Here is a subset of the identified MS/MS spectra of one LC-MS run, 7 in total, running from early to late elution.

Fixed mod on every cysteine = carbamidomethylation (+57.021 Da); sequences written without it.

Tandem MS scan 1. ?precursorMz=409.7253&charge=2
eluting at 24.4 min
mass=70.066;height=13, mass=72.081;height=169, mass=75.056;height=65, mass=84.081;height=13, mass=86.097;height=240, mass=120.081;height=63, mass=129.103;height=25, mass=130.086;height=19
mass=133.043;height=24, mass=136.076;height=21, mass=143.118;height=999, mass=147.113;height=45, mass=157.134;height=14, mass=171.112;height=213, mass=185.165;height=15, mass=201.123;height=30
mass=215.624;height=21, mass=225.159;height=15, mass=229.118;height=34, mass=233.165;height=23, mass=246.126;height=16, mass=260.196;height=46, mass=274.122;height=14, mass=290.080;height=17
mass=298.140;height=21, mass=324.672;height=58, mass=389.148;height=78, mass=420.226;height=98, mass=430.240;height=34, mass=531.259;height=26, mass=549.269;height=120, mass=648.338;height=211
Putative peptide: GIVECLK
Chance of being right: 0.99
Fragment assignments:
72.081: imm. V
84.081: imm. K-NH3
86.097: imm. L/I
129.103: y1-H2O
130.086: y1-NH3
133.043: imm. C(cam)
143.118: a2
147.113: y1
171.112: b2
201.123: int(VE-CO)
229.118: int(VE)
246.126: int(CL-CO)
260.196: y2
274.122: int(CL)
290.080: int(EC)
324.672: y5 2+
389.148: int(VEC)
420.226: y3
531.259: y4-H2O
549.269: y4
648.338: y5

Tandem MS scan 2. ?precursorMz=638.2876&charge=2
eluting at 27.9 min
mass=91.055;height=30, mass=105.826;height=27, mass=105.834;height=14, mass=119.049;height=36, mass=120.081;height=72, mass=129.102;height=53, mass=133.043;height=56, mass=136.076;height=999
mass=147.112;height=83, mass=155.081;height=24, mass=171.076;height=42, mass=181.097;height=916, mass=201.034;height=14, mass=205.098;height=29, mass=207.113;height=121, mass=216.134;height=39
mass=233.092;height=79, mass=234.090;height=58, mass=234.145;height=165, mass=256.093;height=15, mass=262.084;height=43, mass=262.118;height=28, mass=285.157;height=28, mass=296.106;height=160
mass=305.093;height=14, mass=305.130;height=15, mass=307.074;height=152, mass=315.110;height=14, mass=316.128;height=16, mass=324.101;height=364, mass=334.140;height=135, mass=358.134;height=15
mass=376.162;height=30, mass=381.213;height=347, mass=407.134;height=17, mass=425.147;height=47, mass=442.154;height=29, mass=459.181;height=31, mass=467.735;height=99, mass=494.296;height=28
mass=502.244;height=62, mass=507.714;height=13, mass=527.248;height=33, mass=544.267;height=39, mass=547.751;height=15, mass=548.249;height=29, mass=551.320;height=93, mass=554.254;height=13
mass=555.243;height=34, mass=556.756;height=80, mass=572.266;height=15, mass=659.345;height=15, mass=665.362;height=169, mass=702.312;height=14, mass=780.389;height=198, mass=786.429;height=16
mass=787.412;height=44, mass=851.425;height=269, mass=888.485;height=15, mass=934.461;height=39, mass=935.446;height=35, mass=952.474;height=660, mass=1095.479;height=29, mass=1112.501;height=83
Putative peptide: YCTADNGIFSK
Chance of being right: 0.99
Fragment assignments:
120.081: imm. F
129.102: y1-H2O
133.043: imm. C(cam)
136.076: imm. Y
147.112: y1
216.134: y2-H2O
234.090: int(CT-CO)
234.145: y2
262.084: int(CT)
285.157: int(NGI)
296.106: a2
324.101: b2
358.134: int(ADNG)
381.213: y3
407.134: b3-H2O
425.147: b3
467.735: y9-H2O 2+
494.296: y4
547.751: y10-H2O 2+
548.249: y10-NH3 2+
551.320: y5
556.756: y10 2+
665.362: y6
780.389: y7
851.425: y8
934.461: y9-H2O
935.446: y9-NH3
952.474: y9
1095.479: y10-NH3
1112.501: y10

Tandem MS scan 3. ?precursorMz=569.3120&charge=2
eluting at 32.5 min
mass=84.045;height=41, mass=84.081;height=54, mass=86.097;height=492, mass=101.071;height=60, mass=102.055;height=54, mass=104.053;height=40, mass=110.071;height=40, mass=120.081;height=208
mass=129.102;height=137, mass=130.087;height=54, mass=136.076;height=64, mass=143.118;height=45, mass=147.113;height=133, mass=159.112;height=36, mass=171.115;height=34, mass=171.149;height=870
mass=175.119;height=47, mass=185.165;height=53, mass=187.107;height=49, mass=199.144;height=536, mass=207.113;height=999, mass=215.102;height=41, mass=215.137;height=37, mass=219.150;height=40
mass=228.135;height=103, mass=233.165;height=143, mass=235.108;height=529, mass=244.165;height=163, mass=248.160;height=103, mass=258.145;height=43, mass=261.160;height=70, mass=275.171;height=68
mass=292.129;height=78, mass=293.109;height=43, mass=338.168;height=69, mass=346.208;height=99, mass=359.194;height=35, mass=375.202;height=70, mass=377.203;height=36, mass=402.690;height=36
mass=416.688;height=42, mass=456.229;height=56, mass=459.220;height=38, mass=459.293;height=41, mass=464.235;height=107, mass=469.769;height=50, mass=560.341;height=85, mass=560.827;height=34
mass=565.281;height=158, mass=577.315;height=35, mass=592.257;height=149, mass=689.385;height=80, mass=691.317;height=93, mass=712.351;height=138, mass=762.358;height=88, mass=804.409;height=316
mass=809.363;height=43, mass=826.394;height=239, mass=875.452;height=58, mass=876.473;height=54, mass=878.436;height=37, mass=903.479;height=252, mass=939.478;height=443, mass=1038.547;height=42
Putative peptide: VVLNFTSETK
Chance of being right: 0.99
Fragment assignments:
84.045: imm. E-H2O
84.081: imm. K-NH3
86.097: imm. L/I
102.055: imm. E
120.081: imm. F
129.102: y1-H2O
130.087: y1-NH3
147.113: y1
171.149: a2
199.144: b2
228.135: int(LN)
248.160: y2
359.194: y3-H2O
375.202: int(LNF)
377.203: y3
464.235: y4
565.281: y5
712.351: y6
809.363: y7-NH3
826.394: y7
939.478: y8
1038.547: y9

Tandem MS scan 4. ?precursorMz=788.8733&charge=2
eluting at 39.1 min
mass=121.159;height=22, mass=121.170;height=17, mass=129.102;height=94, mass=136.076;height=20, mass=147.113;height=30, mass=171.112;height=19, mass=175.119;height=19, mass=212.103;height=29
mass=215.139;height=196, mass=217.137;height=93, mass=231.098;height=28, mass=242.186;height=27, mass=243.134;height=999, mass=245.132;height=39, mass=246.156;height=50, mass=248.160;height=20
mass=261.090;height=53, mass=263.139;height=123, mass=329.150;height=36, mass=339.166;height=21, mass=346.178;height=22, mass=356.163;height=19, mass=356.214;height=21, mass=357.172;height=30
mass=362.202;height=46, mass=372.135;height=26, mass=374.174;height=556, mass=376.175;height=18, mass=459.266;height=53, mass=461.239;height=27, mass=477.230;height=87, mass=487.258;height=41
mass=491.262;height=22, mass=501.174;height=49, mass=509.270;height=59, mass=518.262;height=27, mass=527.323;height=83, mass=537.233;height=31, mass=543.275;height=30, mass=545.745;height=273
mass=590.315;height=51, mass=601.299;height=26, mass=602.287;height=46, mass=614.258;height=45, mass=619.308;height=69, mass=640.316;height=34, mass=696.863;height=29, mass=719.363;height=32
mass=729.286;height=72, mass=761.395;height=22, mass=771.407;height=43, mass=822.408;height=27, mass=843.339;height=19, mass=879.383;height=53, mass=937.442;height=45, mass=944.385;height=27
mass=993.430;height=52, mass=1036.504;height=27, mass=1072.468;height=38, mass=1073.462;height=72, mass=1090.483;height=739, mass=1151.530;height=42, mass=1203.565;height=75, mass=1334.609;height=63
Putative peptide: IEMLPNCEIDNTK
Chance of being right: 0.99
Fragment assignments:
129.102: y1-H2O
147.113: y1
212.103: int(PN)
215.139: a2
217.137: int(ML-CO)
243.134: b2
245.132: int(ML)
248.160: y2
261.090: int(EM)
346.178: a3
356.163: b3-H2O
362.202: y3
372.135: int(PNC)
374.174: b3
459.266: a4
477.230: y4
487.258: b4
501.174: int(PNCE)
537.233: y9-NH3 2+
545.745: y9 2+
590.315: y5
602.287: y10 2+
614.258: int(PNCEI)
719.363: y6
729.286: int(PNCEID)
879.383: y7
993.430: y8
1072.468: y9-H2O
1073.462: y9-NH3
1090.483: y9
1203.565: y10
1334.609: y11

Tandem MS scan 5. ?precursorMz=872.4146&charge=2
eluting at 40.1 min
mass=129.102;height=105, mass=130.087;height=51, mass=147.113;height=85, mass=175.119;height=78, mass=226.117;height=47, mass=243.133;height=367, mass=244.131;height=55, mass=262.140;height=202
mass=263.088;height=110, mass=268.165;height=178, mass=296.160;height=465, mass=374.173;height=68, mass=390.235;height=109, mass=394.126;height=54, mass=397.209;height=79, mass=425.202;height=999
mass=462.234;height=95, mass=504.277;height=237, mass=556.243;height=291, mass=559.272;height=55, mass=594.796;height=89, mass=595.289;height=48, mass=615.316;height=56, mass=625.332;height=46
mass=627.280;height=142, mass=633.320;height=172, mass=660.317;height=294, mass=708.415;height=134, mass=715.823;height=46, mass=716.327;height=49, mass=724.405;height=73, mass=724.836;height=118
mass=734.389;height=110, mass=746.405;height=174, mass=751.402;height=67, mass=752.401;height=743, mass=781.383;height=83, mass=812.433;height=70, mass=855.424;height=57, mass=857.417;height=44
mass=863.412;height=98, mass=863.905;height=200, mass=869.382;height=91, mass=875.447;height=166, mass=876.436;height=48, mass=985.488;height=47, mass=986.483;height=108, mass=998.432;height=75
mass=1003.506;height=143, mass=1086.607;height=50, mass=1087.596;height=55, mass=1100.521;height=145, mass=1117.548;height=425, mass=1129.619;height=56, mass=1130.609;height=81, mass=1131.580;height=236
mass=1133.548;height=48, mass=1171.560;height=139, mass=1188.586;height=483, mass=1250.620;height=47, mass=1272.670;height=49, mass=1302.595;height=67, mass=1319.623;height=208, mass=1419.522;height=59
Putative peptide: (pyro)-QALEMANQELENKDK
Chance of being right: 0.99
Fragment assignments:
129.102: y1-H2O
130.087: y1-NH3
147.113: y1
243.133: int(LE)
244.131: y2-H2O
262.140: y2
268.165: a3
296.160: b3
374.173: int(LEM)
390.235: y3
397.209: a4
425.202: b4
504.277: y4
556.243: b5
559.272: y9 2+
594.796: y10 2+
627.280: b6
633.320: y5
660.317: y11 2+
716.327: y12-NH3 2+
724.836: y12 2+
746.405: y6
781.383: y13 2+
863.412: precursor-H2O 2+
863.905: precursor-NH3 2+
869.382: b8
875.447: y7
985.488: y8-H2O
986.483: y8-NH3
998.432: b9
1003.506: y8
1100.521: y9-NH3
1117.548: y9
1171.560: y10-NH3
1188.586: y10
1302.595: y11-NH3
1319.623: y11

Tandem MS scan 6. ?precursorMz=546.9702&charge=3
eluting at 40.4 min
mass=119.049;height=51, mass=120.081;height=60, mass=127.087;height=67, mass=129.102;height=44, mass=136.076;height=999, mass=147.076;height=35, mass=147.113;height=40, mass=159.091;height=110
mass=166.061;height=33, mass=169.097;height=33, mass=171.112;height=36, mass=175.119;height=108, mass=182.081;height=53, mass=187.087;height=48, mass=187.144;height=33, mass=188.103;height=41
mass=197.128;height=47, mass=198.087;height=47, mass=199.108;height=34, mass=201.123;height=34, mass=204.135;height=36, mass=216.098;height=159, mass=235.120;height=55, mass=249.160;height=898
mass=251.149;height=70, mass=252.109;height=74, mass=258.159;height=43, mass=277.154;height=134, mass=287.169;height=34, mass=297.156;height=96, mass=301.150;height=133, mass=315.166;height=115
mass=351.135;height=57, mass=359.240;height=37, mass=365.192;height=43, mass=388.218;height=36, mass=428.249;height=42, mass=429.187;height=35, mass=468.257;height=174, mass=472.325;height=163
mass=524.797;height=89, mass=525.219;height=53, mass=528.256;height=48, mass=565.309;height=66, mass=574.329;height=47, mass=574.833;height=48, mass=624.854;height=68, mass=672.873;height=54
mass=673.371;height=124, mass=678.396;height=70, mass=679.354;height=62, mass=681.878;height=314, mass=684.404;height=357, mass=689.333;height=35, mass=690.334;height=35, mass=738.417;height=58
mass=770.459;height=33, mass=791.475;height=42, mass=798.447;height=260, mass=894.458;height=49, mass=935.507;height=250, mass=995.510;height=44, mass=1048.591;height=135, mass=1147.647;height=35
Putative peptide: YINTVLHNPDLALR
Chance of being right: 0.99
Fragment assignments:
136.076: imm. Y
175.119: y1
188.103: int(NT-CO)
198.087: int(NT-H2O)
201.123: int(TV)
216.098: int(NT)
249.160: a2
251.149: int(LH)
252.109: int(HN)
277.154: b2
297.156: int(NTV-H2O)
315.166: int(NTV)
359.240: y3
365.192: int(LHN)
428.249: int(INTV)
468.257: y8 2+
472.325: y4
524.797: y9 2+
574.329: y10 2+
574.833: y10 2+ isotope
624.854: y11 2+
672.873: y12-H2O 2+
673.371: y12-NH3 2+
681.878: y12 2+
684.404: y6
738.417: y13 2+
798.447: y7
935.507: y8
1048.591: y9
1147.647: y10

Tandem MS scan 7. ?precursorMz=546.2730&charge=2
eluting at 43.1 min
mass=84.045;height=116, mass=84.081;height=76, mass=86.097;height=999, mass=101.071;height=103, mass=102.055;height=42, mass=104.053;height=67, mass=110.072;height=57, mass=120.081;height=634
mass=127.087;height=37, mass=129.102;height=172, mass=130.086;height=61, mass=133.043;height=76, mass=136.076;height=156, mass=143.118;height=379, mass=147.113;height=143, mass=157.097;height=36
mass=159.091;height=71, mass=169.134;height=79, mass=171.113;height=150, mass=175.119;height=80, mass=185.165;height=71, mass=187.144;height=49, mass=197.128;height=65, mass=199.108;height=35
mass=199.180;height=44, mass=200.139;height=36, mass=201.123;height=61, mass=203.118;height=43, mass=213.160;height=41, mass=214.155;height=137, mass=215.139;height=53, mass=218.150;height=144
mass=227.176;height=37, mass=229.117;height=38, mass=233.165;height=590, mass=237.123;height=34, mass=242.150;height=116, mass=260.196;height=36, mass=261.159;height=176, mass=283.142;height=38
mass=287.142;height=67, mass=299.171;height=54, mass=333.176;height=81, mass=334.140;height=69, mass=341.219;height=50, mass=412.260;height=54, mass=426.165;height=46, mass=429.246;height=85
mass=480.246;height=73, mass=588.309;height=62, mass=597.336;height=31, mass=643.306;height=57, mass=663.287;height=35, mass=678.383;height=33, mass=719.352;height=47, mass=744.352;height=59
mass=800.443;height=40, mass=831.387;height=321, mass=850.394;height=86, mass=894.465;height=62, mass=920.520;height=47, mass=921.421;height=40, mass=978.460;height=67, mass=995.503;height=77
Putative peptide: LFSTYFDAK
Chance of being right: 0.99
Fragment assignments:
84.081: imm. K-NH3
86.097: imm. L/I
120.081: imm. F
129.102: y1-H2O
130.086: y1-NH3
136.076: imm. Y
147.113: y1
200.139: y2-H2O
201.123: y2-NH3
218.150: y2
233.165: a2
261.159: b2
333.176: y3
334.140: int(FDA)
426.165: int(YFD)
480.246: y4
643.306: y5
744.352: y6
831.387: y7
978.460: y8

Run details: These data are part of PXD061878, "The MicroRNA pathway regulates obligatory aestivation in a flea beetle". Taxon: Psylliodes chrysocephalus. Recorded for this sample: material: whole body, adult females (pool of 4). Proteins were proteolysed with trypsin. The measurements used Q Exactive as the mass spectrometer and HCD for fragmentation.